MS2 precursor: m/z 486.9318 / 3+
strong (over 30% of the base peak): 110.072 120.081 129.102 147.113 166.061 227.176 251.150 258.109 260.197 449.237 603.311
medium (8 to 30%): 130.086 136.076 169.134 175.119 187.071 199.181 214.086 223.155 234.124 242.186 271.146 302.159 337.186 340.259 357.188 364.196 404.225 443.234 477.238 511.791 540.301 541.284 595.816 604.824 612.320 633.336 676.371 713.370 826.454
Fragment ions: 449.24 [y12+++], 251.15 [b2], 110.07 [imm. H], 713.37 [y6], 175.12 [y1], 612.32 [y5], 604.82 [y11++], 541.28 [y4], 633.34 [b6], 404.23 [y3], 826.45 [y7], 595.82 [y11-H2O++], 271.15 [y4++], 511.79 [y9++], 357.19 [y6++], 223.16 [a2], 540.30 [y10++]
Possible sequences:
* IHEGPVLTAHTQR [99%]
Modified residues: none; Monoisotopic mass: 1457.7739 Da; Error: -0.2 ppm; Bond coverage: 10 of 12; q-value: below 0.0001; Taxon: Drosophila melanogaster; Precursor neutral mass: 1457.774 Da

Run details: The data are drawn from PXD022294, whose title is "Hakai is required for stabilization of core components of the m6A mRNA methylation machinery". The sample was obtained from Drosophila melanogaster. Recorded for this sample: strain: S2R+; material: cells; genotype: control knockdown (lacZ dsRNA). Protease used: trypsin. The spectra come from Q Exactive Plus, and fragmentation was by HCD.